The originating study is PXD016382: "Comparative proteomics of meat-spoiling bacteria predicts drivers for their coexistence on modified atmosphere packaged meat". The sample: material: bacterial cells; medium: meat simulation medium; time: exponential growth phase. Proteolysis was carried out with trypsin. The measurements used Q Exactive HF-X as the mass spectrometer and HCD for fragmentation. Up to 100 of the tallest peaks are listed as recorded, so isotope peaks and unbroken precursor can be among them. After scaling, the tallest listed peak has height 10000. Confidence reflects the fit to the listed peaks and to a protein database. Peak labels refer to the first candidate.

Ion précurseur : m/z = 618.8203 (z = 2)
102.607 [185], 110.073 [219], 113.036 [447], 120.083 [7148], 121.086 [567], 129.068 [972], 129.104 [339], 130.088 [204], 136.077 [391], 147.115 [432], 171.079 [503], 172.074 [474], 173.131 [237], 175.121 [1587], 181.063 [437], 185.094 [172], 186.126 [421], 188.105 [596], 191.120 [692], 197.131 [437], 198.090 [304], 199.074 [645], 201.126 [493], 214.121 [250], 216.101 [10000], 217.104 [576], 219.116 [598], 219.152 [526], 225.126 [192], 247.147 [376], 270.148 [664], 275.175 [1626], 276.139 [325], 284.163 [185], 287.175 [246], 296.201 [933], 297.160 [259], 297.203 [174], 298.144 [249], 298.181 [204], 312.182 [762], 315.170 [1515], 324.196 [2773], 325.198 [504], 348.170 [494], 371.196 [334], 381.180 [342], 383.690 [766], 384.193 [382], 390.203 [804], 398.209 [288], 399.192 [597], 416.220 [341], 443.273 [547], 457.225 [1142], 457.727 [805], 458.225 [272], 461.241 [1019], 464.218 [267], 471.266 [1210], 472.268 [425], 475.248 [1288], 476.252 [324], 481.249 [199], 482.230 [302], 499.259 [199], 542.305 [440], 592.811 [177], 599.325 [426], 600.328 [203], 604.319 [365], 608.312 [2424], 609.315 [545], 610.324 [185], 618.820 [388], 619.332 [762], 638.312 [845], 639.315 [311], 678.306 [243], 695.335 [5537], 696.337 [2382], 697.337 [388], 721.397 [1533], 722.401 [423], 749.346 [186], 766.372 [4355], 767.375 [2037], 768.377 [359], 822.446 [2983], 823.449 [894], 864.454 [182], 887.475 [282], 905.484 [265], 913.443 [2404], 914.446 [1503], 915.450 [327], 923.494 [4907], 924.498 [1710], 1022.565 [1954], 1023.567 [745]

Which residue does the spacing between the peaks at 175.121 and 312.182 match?
The observed gap, 137.061, agrees with the residue mass of histidine (H), 137.059.

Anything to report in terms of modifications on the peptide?
Yes, it is modified: cyclisation to pyroglutamate on the N-terminus.

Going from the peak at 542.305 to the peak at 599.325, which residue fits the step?
gap=57.020; residue=glycine (G); residue mass=57.021

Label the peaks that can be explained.
110.073 (immonium H), 120.083 (immonium F), 121.086 (immonium F M+1), 129.068 (int AG), 136.077 (immonium Y), 175.121 (y1+), 191.120 (int FA-CO), 197.131 (a2+), 219.116 (int FA), 219.152 (int VF-CO), 225.126 (b2+), 247.147 (int VF), 276.139 (int FAG), 296.201 (a3+), 297.203 (a3+ M+1), 312.182 (y2+), 324.196 (b3+), 325.198 (b3+ M+1), 348.170 (y5++), 383.690 (y6++), 384.193 (y6++ M+1), 443.273 (a4+), 457.225 (y7++), 457.727 (y7++ M+1), 458.225 (y7++ M+2), 471.266 (b4+), 472.268 (b4+ M+1), 475.248 (y3+), 476.252 (y3+ M+1), 542.305 (b5+), 599.325 (b6+), 600.328 (b6+ M+1), 618.820 (prec++), 638.312 (y4+), 639.315 (y4+ M+1), 678.306 (y5-NH3+), 695.335 (y5+), 696.337 (y5+ M+1), 697.337 (y5+ M+2), 749.346 (y6-NH3+), 766.372 (y6+), 767.375 (y6+ M+1), 768.377 (y6+ M+2), 913.443 (y7+), 914.446 (y7+ M+1), 915.450 (y7+ M+2)

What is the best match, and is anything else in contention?
[Gln->pyro-Glu]-QLVFAGYYHR, probability 99%

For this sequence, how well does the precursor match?
With a calculated m/z of 618.8116, the error comes to +14.0 ppm.

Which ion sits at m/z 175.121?
Peak at m/z 175.121, assigned y1+: the last residue (R), charge 1+.

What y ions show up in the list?
y1, y2, y3, y4, y5, y6 and y7.

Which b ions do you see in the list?
b2, b3, b4, b5 and b6.